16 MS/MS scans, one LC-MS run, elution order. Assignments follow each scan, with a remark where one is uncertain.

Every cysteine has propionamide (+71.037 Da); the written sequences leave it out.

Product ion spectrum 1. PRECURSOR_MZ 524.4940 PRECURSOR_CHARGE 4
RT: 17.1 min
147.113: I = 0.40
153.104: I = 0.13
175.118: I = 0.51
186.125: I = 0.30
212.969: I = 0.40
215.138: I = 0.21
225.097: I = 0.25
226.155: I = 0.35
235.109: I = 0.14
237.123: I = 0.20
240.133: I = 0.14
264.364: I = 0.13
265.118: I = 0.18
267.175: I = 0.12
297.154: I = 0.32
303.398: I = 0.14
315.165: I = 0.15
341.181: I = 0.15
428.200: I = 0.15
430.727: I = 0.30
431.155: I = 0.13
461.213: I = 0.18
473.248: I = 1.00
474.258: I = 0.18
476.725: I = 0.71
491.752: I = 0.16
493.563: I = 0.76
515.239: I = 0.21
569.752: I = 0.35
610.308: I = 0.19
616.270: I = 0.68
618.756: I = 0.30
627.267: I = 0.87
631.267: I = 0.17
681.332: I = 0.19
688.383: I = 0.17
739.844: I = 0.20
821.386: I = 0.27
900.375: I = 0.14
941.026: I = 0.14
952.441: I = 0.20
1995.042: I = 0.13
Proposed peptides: {"GKEWDPKDGEPCAHPNSR isolated at M+1": 0.99}
Elemental formula: C88H132N28O30S | Calculated monoisotopic mass: 2092.9385 Da
Ion assignments: 175.118 -> y1, 186.125 -> b2, 226.155 -> int(PK), 237.123 -> y4++, 297.154 -> b3-H2O, 315.165 -> b3, 341.181 -> y6++, 428.200 -> y7++, 431.155 -> int(EWD), 461.213 -> y12+++, 473.248 -> y4, 476.725 -> y8++, 493.563 -> y13+++, 569.752 -> y10++, 610.308 -> y5, 616.270 -> b5, 618.756 -> y11-NH3++, 627.267 -> y11++, 681.332 -> y6, 739.844 -> y13++, 952.441 -> y8

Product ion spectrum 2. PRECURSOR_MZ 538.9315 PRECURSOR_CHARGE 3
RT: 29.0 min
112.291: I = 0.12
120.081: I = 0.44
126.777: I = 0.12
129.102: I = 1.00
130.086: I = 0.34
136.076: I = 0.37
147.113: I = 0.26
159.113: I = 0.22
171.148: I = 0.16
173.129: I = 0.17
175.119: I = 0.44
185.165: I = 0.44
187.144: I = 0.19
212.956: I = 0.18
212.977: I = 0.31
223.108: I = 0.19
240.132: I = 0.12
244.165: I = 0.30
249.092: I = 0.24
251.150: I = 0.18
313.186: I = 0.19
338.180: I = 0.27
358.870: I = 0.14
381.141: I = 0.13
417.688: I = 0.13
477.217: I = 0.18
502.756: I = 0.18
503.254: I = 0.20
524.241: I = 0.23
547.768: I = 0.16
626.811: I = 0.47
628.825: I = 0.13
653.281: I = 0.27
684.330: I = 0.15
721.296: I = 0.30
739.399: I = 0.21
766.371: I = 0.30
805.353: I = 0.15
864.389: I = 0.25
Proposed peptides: {"M(ox)TITEQKLEGEYR isolated at M+1": 0.99}
Elemental formula: C68H112N18O25S | Calculated monoisotopic mass: 1612.7767 Da
Ion assignments: 136.076 -> Imm-Y, 175.119 -> y1, 249.092 -> b2, 338.180 -> y2, 502.756 -> y8-H2O++, 503.254 -> y8-NH3++, 524.241 -> y4, 626.811 -> y10++, 653.281 -> y5, 766.371 -> y6

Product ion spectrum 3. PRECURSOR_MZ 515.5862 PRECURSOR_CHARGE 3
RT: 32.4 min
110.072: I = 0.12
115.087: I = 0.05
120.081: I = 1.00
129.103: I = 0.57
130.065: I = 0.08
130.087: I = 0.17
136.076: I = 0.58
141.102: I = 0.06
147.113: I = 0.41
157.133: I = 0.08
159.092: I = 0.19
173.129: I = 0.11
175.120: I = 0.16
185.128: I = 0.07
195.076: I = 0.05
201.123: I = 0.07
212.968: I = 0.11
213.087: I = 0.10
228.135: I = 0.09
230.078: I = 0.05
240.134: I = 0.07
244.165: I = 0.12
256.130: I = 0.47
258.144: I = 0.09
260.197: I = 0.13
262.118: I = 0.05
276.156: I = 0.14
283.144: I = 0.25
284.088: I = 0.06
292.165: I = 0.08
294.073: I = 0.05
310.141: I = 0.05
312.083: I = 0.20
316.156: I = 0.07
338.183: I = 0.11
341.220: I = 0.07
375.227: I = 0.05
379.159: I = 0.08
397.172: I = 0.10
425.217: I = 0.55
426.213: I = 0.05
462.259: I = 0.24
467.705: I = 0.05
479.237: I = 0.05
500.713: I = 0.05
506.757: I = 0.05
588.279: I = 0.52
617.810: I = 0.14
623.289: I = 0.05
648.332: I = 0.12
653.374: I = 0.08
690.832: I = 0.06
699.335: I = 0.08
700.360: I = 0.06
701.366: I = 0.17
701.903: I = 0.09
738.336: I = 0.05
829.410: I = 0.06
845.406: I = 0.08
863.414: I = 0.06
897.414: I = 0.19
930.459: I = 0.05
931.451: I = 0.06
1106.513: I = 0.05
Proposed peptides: {"FYKN(deam)QGGTWSVEK": 0.65, "FYKNQ(deam)GGTWSVEK": 0.35}
Ion assignments for the first candidate: 120.081 -> Imm-F, 129.103 -> y1-H2O, 130.087 -> y1-NH3, 136.076 -> Imm-Y, 147.113 -> y1, 159.092 -> Imm-W, 258.144 -> y2-H2O, 276.156 -> y2, 283.144 -> a2, 292.165 -> int(YK), 316.156 -> y5-NH3++, 375.227 -> y3, 462.259 -> y4, 617.810 -> y11++, 648.332 -> y5, 690.832 -> y12-NH3++, 699.335 -> y12++, 845.406 -> y8-H2O, 863.414 -> y8, 897.414 -> b8, 1106.513 -> y10

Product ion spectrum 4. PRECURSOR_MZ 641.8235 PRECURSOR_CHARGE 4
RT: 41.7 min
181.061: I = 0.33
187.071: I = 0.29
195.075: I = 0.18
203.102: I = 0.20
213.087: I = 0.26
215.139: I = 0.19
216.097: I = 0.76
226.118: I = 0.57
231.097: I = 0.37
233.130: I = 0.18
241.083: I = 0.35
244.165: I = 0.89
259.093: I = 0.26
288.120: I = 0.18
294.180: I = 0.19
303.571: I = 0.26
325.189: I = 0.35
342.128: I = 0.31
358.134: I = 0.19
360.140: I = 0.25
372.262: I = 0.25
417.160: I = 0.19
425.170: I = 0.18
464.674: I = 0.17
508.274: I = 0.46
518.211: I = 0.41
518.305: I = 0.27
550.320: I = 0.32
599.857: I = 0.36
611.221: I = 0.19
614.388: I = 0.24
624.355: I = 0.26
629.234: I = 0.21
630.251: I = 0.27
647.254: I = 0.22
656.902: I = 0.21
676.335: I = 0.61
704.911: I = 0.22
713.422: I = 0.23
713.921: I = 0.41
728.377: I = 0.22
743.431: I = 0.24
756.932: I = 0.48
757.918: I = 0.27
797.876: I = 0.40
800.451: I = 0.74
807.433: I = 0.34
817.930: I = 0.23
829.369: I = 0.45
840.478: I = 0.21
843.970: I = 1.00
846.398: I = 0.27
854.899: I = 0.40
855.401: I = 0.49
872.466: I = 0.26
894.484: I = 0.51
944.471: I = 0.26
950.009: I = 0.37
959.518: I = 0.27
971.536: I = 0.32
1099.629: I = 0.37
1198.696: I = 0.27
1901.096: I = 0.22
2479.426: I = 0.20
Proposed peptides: {"TGEETEETSSSNLVKVEELEKPK isolated at M+1": 0.98}
Elemental formula: C107H179N27O45 | Calculated monoisotopic mass: 2562.2548 Da
Ion assignments: 187.071 -> int(GE), 203.102 -> int(ET-CO), 213.087 -> int(ET-H2O), 231.097 -> int(ET), 241.083 -> int(EE-H2O), 244.165 -> y2, 259.093 -> int(EE), 288.120 -> b3, 342.128 -> int(EET-H2O), 360.140 -> int(EET), 372.262 -> y3, 417.160 -> b4, 518.211 -> b5, 550.320 -> y9++, 599.857 -> y10++, 614.388 -> y5, 629.234 -> b6-H2O, 647.254 -> b6, 704.911 -> y12-NH3++, 713.422 -> y12++, 713.921 -> y12++ iso1, 743.431 -> y6, 756.932 -> y13++, 800.451 -> y14++, 843.970 -> y15++, 846.398 -> b16++, 872.466 -> y7, 894.484 -> y16++, 950.009 -> y17-H2O++, 971.536 -> y8, 1099.629 -> y9, 1198.696 -> y10

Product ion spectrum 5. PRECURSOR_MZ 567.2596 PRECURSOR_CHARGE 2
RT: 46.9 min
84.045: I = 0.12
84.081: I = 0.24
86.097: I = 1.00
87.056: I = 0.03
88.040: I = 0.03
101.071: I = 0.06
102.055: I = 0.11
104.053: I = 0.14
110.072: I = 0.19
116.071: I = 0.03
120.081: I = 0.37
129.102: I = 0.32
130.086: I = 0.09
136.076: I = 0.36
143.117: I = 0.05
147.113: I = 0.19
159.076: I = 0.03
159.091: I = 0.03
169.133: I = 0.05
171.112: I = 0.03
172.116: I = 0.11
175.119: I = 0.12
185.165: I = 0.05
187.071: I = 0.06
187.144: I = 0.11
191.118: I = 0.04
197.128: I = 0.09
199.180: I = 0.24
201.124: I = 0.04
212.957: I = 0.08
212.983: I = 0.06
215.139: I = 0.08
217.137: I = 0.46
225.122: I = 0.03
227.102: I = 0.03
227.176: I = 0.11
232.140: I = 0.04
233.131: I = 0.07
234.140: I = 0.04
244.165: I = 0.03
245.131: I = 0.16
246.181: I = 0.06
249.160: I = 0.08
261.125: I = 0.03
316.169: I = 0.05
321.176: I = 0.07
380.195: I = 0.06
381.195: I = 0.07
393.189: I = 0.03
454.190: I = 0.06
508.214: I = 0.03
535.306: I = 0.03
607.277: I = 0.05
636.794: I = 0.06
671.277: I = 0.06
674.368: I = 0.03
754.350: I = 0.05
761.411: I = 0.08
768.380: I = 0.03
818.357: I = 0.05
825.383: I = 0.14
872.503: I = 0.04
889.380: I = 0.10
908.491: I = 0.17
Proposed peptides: {"MIAFYDM(ox)AR": 0.75}
Ion assignments: 86.097 -> Imm-L/I, 88.040 -> Imm-D, 104.053 -> Imm-M, 120.081 -> Imm-F, 136.076 -> Imm-Y, 175.119 -> y1, 217.137 -> a2, 245.131 -> b2, 316.169 -> b3, 393.189 -> y3, 508.214 -> y4, 607.277 -> y5-CH4SO, 671.277 -> y5, 754.350 -> y6-CH4SO, 818.357 -> y6, 825.383 -> y7-CH4SO, 889.380 -> y7

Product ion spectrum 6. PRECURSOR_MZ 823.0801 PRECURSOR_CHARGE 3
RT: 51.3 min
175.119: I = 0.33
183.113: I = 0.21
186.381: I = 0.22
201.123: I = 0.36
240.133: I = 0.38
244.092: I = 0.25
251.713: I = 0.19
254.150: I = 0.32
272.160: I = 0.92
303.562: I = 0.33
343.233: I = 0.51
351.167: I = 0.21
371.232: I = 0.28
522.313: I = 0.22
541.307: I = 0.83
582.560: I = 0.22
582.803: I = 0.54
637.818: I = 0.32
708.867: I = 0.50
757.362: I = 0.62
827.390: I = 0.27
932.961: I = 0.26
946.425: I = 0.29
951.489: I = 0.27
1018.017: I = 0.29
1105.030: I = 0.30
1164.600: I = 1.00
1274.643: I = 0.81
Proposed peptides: {"GSISSGLEFVSHTPPSEAAAPPTAR isolated at M+1": 0.90}
Elemental formula: C107H168N30O37 | Calculated monoisotopic mass: 2465.2187 Da
Ion assignments: 175.119 -> y1, 240.133 -> b3-H2O, 541.307 -> y5, 582.803 -> y12++, 932.961 -> y18++, 1018.017 -> y20++, 1164.600 -> y12

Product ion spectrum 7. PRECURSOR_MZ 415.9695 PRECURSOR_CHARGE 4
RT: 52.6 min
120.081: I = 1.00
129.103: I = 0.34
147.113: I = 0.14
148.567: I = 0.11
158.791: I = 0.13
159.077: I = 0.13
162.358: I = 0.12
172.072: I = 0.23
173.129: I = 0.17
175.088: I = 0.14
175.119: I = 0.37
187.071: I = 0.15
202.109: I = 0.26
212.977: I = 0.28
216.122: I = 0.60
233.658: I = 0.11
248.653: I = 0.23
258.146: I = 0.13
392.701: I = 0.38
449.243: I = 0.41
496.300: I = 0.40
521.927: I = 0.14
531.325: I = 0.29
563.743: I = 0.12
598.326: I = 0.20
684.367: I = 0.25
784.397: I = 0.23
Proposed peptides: {"GNMLFSLIGEGHKEK isolated at M+1": 0.90}
Elemental formula: C73H118N20O22S | Calculated monoisotopic mass: 1658.8450 Da
Ion assignments: 120.081 -> Imm-F, 129.103 -> y1-H2O, 147.113 -> y1, 172.072 -> b2, 258.146 -> y2-H2O, 392.701 -> y7++, 449.243 -> y8++, 598.326 -> y5, 784.397 -> y7

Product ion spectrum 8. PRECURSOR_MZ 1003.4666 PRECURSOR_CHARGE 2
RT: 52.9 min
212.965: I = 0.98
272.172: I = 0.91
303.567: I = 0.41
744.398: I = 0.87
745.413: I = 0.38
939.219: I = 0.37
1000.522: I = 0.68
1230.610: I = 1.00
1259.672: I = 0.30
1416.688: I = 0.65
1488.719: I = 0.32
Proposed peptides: {"TGQGCAWTEGGAAPVFEPR isolated at M+1": 0.90}
Elemental formula: C87H129N25O28S | Calculated monoisotopic mass: 2003.9160 Da
Ion assignments: 272.172 -> y2, 744.398 -> y6, 1000.522 -> y10, 1230.610 -> y12, 1416.688 -> y13

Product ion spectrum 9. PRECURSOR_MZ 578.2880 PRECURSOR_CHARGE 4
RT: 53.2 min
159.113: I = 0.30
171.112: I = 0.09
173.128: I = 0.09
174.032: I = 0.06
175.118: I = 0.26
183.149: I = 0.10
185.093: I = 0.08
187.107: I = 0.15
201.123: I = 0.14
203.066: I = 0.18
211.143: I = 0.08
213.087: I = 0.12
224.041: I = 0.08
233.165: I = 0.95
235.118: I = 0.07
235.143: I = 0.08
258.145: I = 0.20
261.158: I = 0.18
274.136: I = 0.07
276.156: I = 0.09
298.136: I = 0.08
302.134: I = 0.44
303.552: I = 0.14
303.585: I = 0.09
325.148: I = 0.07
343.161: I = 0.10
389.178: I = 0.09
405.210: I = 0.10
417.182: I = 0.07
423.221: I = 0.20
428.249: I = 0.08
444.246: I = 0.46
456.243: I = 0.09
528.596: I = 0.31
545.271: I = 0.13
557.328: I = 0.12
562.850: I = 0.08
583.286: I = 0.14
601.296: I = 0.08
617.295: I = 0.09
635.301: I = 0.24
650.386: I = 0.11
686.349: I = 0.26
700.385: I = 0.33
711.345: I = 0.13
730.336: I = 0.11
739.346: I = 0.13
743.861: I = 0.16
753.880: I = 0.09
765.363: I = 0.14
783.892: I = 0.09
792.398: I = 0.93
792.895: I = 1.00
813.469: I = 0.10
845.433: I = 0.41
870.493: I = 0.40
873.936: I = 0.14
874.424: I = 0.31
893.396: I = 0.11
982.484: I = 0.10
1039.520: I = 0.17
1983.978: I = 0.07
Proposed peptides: {"FLSDVYPDGFKGHPLTETER isolated at M+2": 0.99}
Elemental formula: C105H154N26O33 | Calculated monoisotopic mass: 2307.1172 Da
Ion assignments: 175.118 -> y1, 233.165 -> a2, 261.158 -> b2, 302.134 -> int(SDV), 405.210 -> y3, 423.221 -> y7++, 528.596 -> y14+++, 545.271 -> int(PDGFK), 617.295 -> y5-H2O, 635.301 -> y5, 686.349 -> y12++, 743.861 -> y13++, 783.892 -> y14-NH3++, 792.398 -> y14++, 792.895 -> y14++ iso1, 845.433 -> y7, 873.936 -> y15++, 982.484 -> y8, 1039.520 -> y9

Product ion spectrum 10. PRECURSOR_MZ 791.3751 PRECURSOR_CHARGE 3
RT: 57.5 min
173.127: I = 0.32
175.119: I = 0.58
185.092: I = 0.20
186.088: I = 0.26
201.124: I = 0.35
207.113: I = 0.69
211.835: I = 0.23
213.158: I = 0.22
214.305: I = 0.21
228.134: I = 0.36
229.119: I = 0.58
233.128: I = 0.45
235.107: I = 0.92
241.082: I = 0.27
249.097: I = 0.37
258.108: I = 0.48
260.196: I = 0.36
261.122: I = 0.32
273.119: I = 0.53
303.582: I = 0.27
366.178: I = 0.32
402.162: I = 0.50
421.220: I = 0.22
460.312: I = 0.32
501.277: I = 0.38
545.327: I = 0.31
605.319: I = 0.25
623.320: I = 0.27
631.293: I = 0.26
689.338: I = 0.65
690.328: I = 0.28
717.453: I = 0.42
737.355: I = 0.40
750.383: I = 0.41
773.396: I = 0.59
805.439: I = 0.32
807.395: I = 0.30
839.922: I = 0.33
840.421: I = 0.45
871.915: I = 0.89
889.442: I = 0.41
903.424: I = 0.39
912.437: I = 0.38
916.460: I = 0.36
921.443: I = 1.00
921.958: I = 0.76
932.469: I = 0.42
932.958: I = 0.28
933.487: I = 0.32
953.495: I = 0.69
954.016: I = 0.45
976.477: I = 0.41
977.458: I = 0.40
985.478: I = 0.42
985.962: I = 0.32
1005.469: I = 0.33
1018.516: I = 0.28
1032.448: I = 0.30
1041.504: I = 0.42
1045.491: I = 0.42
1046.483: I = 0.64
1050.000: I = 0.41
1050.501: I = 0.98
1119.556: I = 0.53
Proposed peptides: {"SGQEQVEDRDTM(ox)DFSGLSLIK isolated at M+1": 0.90}
Elemental formula: C98H159N27O39S | Calculated monoisotopic mass: 2370.1009 Da
Ion assignments: 260.196 -> y2, 273.119 -> b3, 402.162 -> b4, 460.312 -> y4, 717.453 -> y7, 807.395 -> y14++, 871.915 -> y15++, 912.437 -> y16-H2O++, 921.443 -> y16++, 976.477 -> y17-H2O++, 985.478 -> y17++, 1050.000 -> y18++, 1050.501 -> y18++ iso1

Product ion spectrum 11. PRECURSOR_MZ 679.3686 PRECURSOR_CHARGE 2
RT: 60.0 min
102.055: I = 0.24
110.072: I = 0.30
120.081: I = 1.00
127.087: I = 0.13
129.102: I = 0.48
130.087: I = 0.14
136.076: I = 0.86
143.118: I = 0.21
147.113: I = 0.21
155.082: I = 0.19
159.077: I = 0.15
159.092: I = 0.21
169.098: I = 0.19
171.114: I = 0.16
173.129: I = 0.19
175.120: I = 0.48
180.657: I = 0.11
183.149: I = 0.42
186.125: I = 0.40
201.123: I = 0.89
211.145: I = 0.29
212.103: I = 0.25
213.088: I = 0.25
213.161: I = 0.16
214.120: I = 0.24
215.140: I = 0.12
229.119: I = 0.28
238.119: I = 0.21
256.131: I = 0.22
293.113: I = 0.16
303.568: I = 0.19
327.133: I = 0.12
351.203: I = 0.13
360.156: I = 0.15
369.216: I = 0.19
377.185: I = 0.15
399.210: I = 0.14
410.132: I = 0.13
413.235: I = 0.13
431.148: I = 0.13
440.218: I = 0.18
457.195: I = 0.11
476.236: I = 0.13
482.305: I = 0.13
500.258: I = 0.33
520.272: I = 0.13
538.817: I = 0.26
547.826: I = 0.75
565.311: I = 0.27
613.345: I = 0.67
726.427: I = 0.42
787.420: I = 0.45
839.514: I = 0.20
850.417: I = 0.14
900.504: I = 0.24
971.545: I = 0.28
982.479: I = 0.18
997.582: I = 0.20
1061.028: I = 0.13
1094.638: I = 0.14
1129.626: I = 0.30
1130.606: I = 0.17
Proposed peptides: {"FDPGTLLLSTHR isolated at M+1": 0.99}
Elemental formula: C61H97N17O18 | Calculated monoisotopic mass: 1355.7197 Da
Ion assignments: 110.072 -> Imm-H, 120.081 -> Imm-F, 175.120 -> y1, 238.119 -> int(PGT-H2O), 256.131 -> int(PGT), 360.156 -> b3, 369.216 -> int(PGTL), 500.258 -> y4, 538.817 -> y10-H2O++, 547.826 -> y10++, 613.345 -> y5, 726.427 -> y6, 839.514 -> y7, 997.582 -> y9, 1094.638 -> y10

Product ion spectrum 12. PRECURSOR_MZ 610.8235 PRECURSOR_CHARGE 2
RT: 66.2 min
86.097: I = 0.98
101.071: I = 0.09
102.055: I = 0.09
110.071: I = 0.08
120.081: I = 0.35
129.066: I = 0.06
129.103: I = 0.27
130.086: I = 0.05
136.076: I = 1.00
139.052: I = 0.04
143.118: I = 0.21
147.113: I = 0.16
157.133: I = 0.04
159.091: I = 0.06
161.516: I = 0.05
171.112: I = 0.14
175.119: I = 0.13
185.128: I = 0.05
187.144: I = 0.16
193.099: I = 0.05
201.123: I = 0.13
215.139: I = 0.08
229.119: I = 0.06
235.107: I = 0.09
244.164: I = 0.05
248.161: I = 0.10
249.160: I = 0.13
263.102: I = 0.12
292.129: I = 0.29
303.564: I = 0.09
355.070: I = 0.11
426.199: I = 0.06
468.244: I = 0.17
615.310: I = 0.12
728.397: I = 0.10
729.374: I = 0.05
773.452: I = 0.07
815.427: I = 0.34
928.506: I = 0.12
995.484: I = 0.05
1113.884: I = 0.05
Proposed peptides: {"AGYLSLFGYTK isolated at M+1": 0.99}
Elemental formula: C59H86N12O16 | Calculated monoisotopic mass: 1218.6285 Da
Ion assignments: 86.097 -> Imm-L/I, 101.071 -> a2, 120.081 -> Imm-F, 129.066 -> b2, 129.103 -> y1-H2O, 130.086 -> y1-NH3, 136.076 -> Imm-Y, 147.113 -> y1, 201.123 -> int(LS), 248.161 -> y2, 292.129 -> b3, 468.244 -> y4, 615.310 -> y5, 728.397 -> y6, 815.427 -> y7, 928.506 -> y8

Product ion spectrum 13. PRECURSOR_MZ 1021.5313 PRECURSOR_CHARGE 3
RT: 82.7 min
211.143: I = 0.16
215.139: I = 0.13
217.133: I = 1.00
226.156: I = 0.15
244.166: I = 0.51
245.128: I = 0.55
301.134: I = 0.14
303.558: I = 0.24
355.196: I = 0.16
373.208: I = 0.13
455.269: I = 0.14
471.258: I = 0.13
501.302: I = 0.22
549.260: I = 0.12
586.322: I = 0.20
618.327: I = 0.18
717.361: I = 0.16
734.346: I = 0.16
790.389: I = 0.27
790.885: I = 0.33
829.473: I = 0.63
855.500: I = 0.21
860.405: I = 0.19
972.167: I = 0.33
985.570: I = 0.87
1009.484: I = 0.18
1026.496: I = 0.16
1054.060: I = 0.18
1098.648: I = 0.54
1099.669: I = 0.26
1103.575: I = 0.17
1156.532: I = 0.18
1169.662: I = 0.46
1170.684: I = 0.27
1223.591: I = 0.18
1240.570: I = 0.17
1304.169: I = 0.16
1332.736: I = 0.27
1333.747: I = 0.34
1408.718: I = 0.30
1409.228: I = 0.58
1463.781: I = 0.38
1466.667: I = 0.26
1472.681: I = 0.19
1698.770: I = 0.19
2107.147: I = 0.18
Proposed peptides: {"FPPLYSSYAELDTIMYALGVGASIKEPK isolated at M+2": 0.90}
Elemental formula: C143H218N30O42S | Calculated monoisotopic mass: 3059.5566 Da
Ion assignments: 211.143 -> int(PL), 215.139 -> int(TI), 217.133 -> a2, 226.156 -> y2-H2O, 244.166 -> y2, 245.128 -> b2, 355.196 -> y3-H2O, 373.208 -> y3, 455.269 -> b4, 471.258 -> int(PPLY), 501.302 -> y4, 618.327 -> b5, 829.473 -> y8, 985.570 -> y10, 1026.496 -> b9, 1098.648 -> y11, 1332.736 -> y13, 1333.747 -> y13 iso1, 1408.718 -> y26++, 1409.228 -> b26++, 1463.781 -> y14, 1466.667 -> b13-H2O

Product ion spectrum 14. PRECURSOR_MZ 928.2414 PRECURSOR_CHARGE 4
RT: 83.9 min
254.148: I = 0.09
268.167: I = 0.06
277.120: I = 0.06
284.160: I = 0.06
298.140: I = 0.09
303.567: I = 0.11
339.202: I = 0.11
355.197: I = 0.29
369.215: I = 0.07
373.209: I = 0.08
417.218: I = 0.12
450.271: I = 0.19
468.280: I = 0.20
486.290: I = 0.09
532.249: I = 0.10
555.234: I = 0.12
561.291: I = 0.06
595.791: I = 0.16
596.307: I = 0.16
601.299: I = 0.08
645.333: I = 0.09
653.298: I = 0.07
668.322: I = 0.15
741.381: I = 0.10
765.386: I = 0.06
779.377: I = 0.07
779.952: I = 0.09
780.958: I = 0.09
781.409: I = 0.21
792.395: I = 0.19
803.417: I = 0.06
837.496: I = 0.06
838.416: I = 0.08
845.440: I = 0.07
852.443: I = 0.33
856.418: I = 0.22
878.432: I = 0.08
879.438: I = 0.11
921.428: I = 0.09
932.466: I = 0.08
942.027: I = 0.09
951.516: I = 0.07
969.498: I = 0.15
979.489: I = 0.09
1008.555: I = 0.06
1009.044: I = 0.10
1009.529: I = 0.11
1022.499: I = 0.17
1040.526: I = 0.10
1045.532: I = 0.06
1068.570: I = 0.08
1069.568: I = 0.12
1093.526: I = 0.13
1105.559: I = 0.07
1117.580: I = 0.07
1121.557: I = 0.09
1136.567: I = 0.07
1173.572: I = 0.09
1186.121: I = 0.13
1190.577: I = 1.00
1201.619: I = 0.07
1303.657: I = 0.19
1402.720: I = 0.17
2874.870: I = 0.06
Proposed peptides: {"ATVTIPEAEQLIAPGTPIQFDIVLPATEFLDQNR isolated at M+2": 0.85}
Elemental formula: C168H267N41O53 | Calculated monoisotopic mass: 3706.9458 Da
Ion assignments: 254.148 -> b3-H2O, 277.120 -> int(EF), 298.140 -> int(PEA), 339.202 -> int(PIQ), 355.197 -> b4-H2O, 369.215 -> int(GTPI), 373.209 -> b4, 417.218 -> y3, 468.280 -> b5-H2O, 486.290 -> b5, 532.249 -> y4, 595.791 -> y10++, 601.299 -> int(PIQFD), 645.333 -> y5, 668.322 -> int(PEAEQL), 792.395 -> y6, 921.428 -> y7, 1022.499 -> y8, 1040.526 -> b10, 1093.526 -> y9, 1136.567 -> b11-NH3, 1173.572 -> y10-NH3, 1186.121 -> y21++, 1190.577 -> y10, 1303.657 -> y11, 1402.720 -> y12

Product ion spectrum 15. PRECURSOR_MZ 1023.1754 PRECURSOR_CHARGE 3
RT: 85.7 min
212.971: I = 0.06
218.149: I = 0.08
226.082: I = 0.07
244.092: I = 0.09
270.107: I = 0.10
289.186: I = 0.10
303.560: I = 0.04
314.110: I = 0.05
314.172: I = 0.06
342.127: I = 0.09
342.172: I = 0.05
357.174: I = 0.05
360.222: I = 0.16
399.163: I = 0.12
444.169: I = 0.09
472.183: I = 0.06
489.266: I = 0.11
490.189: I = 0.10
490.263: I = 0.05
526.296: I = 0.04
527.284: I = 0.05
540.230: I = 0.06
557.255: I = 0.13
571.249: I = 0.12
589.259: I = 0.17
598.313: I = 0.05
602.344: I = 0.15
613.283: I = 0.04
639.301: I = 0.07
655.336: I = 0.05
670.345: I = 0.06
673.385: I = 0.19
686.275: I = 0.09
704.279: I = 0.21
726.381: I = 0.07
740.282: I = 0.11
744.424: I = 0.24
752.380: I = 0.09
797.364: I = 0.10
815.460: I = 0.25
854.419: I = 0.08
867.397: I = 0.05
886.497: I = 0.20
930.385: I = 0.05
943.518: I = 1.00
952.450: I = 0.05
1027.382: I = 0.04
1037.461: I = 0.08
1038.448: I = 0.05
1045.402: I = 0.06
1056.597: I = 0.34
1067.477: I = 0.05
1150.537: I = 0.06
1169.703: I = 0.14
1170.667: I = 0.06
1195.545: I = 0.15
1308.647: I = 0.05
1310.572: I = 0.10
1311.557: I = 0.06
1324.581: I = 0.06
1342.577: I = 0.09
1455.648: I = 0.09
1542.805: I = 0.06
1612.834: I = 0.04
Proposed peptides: {"GTEW(ox)VDPEDPTVIAENELLGAAAAIEAAAK": 0.75}
Ion assignments: 218.149 -> y2, 226.082 -> int(EN-H2O), 244.092 -> int(EN), 270.107 -> b3-H2O, 289.186 -> y3, 314.172 -> int(IAE), 342.127 -> int(DPE), 357.174 -> int(NEL), 360.222 -> y4, 444.169 -> int(AENE), 472.183 -> b4-H2O, 489.266 -> y5, 490.189 -> b4, 540.230 -> int(PEDPT), 571.249 -> b5-H2O, 589.259 -> b5, 602.344 -> y6, 673.385 -> y7, 686.275 -> b6-H2O, 704.279 -> b6, 744.424 -> y8, 815.460 -> y9, 886.497 -> y10, 930.385 -> b8, 943.518 -> y11, 1027.382 -> b9-H2O, 1045.402 -> b9, 1056.597 -> y12, 1169.703 -> y13, 1324.581 -> b12-H2O, 1342.577 -> b12, 1455.648 -> b13, 1612.834 -> y17

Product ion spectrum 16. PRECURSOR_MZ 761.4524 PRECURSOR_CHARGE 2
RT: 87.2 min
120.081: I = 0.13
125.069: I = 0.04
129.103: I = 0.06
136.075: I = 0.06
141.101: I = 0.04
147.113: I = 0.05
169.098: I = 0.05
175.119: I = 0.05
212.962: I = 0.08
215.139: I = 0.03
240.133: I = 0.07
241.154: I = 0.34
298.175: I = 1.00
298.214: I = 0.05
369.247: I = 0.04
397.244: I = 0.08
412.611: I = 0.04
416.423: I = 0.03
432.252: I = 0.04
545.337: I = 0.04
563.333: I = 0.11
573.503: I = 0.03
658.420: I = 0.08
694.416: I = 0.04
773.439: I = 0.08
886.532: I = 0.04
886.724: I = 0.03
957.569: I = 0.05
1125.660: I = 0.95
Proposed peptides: {"(fo)-LVGVPAALDLIISGR": 0.90}
Elemental formula: C69H120N18O20 | Calculated monoisotopic mass: 1520.8926 Da
Ion assignments: 141.101 -> int(PA-CO), 169.098 -> int(PA), 175.119 -> y1, 240.133 -> int(PAA), 241.154 -> b2, 298.175 -> b3, 369.247 -> a4, 397.244 -> b4, 432.252 -> y4, 545.337 -> y5, 563.333 -> y11++, 658.420 -> y6, 886.532 -> y8, 957.569 -> y9, 1125.660 -> y11

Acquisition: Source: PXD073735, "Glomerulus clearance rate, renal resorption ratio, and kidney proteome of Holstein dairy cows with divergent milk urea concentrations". Sample organism: Bos taurus. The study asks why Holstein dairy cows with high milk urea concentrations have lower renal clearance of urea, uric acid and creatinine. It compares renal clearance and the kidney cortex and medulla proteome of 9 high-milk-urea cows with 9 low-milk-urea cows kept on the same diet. Conditions of this sample: strain: German Holstein; material: kidney cortex and medulla; medium: total mixed ration, 15% crude protein. Protease used: trypsin. Spectra were acquired on Q Exactive HF.